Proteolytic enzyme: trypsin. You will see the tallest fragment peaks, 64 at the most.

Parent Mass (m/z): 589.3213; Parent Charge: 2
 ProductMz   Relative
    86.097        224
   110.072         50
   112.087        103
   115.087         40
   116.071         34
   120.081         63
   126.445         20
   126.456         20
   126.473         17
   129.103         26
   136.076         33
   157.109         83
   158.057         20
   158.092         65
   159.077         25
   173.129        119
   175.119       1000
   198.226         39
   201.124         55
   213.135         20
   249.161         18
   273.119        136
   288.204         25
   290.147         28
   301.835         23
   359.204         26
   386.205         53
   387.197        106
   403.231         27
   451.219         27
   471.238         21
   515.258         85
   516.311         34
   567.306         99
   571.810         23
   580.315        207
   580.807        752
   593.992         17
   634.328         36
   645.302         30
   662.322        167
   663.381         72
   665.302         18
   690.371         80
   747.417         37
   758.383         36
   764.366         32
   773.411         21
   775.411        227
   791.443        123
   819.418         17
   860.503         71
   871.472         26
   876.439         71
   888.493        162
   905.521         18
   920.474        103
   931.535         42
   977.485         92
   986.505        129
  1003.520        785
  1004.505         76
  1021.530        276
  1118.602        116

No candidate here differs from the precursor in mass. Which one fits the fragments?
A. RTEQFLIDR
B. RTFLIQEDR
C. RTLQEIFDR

A = RTEQFLIDR. A count of matched b and y ions gives 14 for A, 7 for B and 6 for C.

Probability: 0.99
Identified fragments: [(175.119, "y(1) +R"), (290.147, "y(2) +D"), (403.231, "y(3) +I"), (516.311, "y(4) +L"), (663.381, "y(5) +F"), (791.443, "y(6) +Q"), (920.474, "y(7) +E"), (1021.530, "y(8) +T"), (387.197, "b(3) +RTE"), (515.258, "b(4) +Q"), (662.322, "b(5) +F"), (775.411, "b(6) +L"), (888.493, "b(7) +I"), (1003.520, "b(8) +D"), (157.109, "y(1)-H2O"), (158.092, "y(1)-NH3"), (273.119, "y(2)-NH3"), (386.205, "y(3)-NH3"), (1004.505, "y(8)-NH3"), (645.302, "b(5)-NH3"), (758.383, "b(6)-NH3"), (871.472, "b(7)-NH3"), (986.505, "b(8)-NH3"), (359.204, "a(3)"), (634.328, "a(5)"), (747.417, "a(6)"), (860.503, "a(7)"), (580.315, "precursor-H2O++"), (580.807, "precursor-NH3++"), (86.097, "imm(L/I)"), (112.087, "imm(R-NH3)"), (120.081, "imm(F)")]